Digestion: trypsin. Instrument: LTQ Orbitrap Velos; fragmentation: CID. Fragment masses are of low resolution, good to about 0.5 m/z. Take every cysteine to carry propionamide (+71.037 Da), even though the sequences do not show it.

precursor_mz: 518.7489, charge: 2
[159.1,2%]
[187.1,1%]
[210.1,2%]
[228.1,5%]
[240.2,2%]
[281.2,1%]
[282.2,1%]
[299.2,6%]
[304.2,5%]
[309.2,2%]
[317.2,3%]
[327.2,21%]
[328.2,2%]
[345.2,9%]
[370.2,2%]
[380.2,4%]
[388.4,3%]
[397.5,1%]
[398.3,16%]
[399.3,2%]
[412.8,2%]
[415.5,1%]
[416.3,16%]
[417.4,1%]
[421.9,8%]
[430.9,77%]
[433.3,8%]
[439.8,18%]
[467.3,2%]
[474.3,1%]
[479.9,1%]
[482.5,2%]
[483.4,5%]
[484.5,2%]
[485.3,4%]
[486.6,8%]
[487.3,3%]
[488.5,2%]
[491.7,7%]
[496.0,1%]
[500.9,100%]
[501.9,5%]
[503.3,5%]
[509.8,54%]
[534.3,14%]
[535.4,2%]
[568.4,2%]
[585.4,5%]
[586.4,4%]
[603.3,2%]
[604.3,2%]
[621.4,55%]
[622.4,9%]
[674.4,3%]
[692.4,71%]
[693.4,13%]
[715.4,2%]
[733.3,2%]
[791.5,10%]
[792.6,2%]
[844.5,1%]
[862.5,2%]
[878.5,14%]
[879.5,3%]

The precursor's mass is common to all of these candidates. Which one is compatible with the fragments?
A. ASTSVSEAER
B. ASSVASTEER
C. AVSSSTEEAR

(B)
Matched b and y ions: 8 for A, 16 for B and 6 for C.

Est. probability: 99%
Assigned peaks: 430.9 -> y8-H2O 2+, 692.4 -> y6, 621.4 -> y5, 509.8 -> p-H2O 2+, 327.2 -> b4-H2O, 439.8 -> y8 2+, 416.3 -> b5, 398.3 -> b5-H2O, 534.3 -> y4, 878.5 -> y8, 693.4 -> y6 isotope, 791.5 -> y7, 345.2 -> b4, 622.4 -> y5 isotope, 433.3 -> y3, 503.3 -> b6, 483.4 -> y9 2+, 304.2 -> y2, 228.1 -> b3-H2O, 485.3 -> b6-H2O, 674.4 -> y6-H2O, 317.2 -> a4, 388.4 -> a5, 879.5 -> y8 isotope, 159.1 -> b2, 733.3 -> b8, 792.6 -> y7 isotope, 399.3 -> b5-H2O isotope, 535.4 -> y4 isotope, 417.4 -> b5 isotope